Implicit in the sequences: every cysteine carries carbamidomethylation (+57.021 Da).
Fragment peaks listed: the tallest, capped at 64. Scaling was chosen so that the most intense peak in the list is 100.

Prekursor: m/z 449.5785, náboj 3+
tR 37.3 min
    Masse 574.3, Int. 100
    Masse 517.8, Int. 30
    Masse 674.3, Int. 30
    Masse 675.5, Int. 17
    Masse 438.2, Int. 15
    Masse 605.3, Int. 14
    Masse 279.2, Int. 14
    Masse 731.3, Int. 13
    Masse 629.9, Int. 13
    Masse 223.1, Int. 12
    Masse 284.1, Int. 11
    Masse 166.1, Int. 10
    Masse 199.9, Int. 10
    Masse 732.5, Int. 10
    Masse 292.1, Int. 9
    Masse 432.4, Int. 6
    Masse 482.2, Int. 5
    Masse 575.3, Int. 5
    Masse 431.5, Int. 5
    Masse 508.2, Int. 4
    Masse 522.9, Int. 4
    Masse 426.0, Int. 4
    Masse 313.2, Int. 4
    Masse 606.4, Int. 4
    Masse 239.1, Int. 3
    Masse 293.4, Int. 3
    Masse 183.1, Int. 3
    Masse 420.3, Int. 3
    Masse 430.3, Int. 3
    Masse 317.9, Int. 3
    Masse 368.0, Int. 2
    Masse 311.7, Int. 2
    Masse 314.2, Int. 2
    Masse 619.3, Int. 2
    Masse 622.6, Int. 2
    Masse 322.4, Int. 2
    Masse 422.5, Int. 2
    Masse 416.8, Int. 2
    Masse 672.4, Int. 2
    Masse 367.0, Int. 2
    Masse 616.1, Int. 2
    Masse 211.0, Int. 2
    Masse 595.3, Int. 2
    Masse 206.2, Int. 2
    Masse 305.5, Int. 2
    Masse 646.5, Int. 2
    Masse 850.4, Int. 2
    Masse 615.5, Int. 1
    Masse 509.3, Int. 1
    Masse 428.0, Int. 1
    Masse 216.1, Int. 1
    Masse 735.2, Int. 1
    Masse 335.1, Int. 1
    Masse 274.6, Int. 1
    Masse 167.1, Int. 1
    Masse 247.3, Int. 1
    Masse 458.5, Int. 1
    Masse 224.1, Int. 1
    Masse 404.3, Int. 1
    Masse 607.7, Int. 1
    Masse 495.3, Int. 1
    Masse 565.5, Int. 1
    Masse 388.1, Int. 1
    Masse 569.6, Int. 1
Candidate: AQLALDIFHYR
Conf.: almost certain
Also possible: none
Formula: C63H95N17O16; Monoisotopic mass: 1345.7143 Da; Share of listed intensity explained: 43%; Bond coverage: 5 of 10; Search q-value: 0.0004; From protein: Acetate kinase (ackA, A0ABY6HA57); Position in protein: 297-307
Interpreted peaks:
b2-NH3	183.1
b2	199.9
y6+++	284.1
y4++	311.7
b3	313.2
y7++	482.2
y8++	517.8
y9++	574.3
y4-NH3	605.3
y4-NH3 M+1	606.4

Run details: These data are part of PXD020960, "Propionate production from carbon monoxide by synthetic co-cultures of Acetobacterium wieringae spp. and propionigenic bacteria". Species listed for the study: Acetobacterium wieringae and Anaerotignum neopropionicum DSM 3847. Cell pellets lysed in SDS buffer with sonication; 60 µg protein run shortly on SDS-PAGE, lane cut into four slices, reduced, alkylated, in-gel trypsin digested, C18 cleanup; nanoLC C18 reversed phase, LTQ-Orbitrap XL positive mode, data-dependent CID MS/MS, label-free quantitation. Digestion protease: trypsin. Fragmentation mode: CID. Expect fragment mass errors of up to 0.5 m/z.